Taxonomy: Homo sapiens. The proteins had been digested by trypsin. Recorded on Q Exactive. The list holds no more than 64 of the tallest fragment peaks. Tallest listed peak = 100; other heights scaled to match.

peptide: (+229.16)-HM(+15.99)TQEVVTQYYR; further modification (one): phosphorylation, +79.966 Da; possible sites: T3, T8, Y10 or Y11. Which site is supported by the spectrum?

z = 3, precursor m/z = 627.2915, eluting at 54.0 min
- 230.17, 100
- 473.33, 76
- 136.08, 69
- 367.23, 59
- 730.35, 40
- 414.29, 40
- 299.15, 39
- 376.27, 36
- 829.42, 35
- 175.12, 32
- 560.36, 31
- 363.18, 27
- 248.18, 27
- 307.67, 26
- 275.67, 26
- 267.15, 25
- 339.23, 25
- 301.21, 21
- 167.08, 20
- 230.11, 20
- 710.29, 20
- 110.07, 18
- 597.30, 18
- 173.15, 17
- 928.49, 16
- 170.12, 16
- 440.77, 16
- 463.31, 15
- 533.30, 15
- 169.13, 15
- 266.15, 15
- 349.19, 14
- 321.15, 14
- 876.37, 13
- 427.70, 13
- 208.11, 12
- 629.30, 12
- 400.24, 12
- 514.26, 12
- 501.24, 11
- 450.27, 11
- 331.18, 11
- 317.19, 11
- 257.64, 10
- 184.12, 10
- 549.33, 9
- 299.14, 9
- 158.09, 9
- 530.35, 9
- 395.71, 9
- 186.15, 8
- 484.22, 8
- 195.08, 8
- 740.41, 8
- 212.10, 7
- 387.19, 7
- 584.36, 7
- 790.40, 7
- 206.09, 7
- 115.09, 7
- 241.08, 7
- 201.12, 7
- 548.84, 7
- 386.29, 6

Ion evidence (y5 at 730.35, y6 at 829.42 and y7 at 928.49) fits T3, not T8. Evidence: y5 at 730.35, y6 at 829.42 and y7 at 928.49. Fits T3. Does not fit Y10. The assignment to T3 agrees with y5 at 730.35, y6 at 829.42 and y7 at 928.49, while the assignment to Y11 does not. The site is T3, and the peptide is written (+229.16)-HM(+15.99)T(+79.97)QEVVTQYYR.

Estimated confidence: 0.99
Explained peaks: imm. H 110.07; imm. Y 136.08; y1-NH3 158.09; y1 175.12; b1++ 184.12; cleaved tag 230.17; b2++ 257.64; b3-H3PO4++ 299.15; y2-NH3 321.15; a1 339.23; b4-H3PO4++ 363.18; b1 367.23; b5-H3PO4++ 427.70; b2-CH4SO 450.27; y3-NH3 484.22; y3 501.24; b2 514.26; b3-H3PO4 597.30; y4 629.30; y5 730.35; y6 829.42; y7 928.49